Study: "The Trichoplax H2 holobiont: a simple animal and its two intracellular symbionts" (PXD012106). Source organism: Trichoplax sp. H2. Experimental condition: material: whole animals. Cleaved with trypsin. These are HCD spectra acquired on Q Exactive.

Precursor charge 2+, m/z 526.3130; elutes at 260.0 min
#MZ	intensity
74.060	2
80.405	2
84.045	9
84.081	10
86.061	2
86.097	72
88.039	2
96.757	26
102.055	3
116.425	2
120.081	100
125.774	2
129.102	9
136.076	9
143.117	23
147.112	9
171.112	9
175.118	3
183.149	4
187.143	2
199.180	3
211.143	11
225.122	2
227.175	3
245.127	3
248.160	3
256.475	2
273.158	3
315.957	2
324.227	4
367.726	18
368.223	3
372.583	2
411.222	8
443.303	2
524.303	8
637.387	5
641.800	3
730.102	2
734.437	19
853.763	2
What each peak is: 74.060 [imm. T]; 84.081 [imm. K-17]; 86.097 [imm. L/I]; 120.081 [imm. F]; 129.102 [y1-18]; 136.076 [imm. Y]; 143.117 [a2]; 147.112 [y1]; 171.112 [b2]; 183.149 [internal-PL-28]; 199.180 [internal-LI-28]; 211.143 [internal-PL]; 227.175 [internal-LI]; 245.127 [internal-FP]; 248.160 [y2]; 324.227 [internal-PLI]; 367.726 [y6(2+)]; 411.222 [y3]; 524.303 [y4]; 637.387 [y5]; 734.437 [y6]
Best candidate: GLFPLIYTK (secure)
Elemental formula: C53H82N10O12
Theoretical neutral mass: 1050.6114 Da
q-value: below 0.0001
Protein match: Pyruvate kinase (TRIADDRAFT_35480, B3RNS0)
Residues: 424-432
Observed mass: 1050.611 Da